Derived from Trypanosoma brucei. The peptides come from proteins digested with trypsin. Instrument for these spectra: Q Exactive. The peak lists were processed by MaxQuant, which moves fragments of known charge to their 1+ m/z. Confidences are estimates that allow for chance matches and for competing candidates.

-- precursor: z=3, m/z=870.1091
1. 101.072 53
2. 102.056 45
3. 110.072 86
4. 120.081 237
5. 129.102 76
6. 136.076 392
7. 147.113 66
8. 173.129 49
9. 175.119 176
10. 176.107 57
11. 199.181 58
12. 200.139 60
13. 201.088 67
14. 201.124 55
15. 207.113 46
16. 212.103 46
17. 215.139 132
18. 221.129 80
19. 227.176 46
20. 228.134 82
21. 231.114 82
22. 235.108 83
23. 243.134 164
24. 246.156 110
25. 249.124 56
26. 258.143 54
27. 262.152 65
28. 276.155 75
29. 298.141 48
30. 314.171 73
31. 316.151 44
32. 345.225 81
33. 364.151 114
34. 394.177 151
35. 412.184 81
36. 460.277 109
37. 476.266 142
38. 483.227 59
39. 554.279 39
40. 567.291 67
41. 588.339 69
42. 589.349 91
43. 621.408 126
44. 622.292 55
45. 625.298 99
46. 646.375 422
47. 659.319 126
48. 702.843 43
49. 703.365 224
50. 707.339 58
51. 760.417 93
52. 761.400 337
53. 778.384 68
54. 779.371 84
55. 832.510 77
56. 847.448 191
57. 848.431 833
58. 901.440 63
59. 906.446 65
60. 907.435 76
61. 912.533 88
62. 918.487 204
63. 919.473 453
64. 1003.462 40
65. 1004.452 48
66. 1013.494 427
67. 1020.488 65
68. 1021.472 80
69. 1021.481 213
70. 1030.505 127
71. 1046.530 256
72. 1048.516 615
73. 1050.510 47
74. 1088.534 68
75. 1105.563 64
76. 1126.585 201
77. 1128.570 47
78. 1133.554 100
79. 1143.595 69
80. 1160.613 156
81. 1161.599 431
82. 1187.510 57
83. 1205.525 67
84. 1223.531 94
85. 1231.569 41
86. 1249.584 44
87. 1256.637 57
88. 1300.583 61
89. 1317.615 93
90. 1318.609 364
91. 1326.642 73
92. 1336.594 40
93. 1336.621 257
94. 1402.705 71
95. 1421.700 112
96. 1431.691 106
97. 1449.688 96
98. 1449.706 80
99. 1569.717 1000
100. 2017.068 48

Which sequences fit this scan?
IENHQGVQNIDSIIEASNGIMVAR
Chance of being right: 0.99

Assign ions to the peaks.
646.375  y6
1318.609  b12-NH3
918.487  y9
1126.585  y21++
847.448  y8
175.119  y1
243.134  b2
1160.613  y11
476.266  y4
215.139  a2
1030.505  y10-NH3
659.319  b12-H2O++
246.156  y2
1431.691  b13-NH3
760.417  y7
1317.615  b12-H2O
589.349  y5
110.072  H immonium
345.225  y3
314.171  int. IEA
1143.595  y11-NH3
778.384  b7
567.291  b10++
906.446  b8
1020.488  b9
622.292  b5
101.072  Q immonium
298.141  int. IDS-H2O
102.056  E immonium
316.151  int. IDS
1231.569  b11-NH3
1003.462  b9-NH3

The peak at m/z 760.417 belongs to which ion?
The signal at m/z 760.417 is annotated y7: the last 7 residues (NGIMVAR), charge 1+.

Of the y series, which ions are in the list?
y1, y2, y3, y4, y5, y6, y7, y8, y9, y11 and y21.

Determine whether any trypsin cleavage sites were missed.
Missed sites: 0.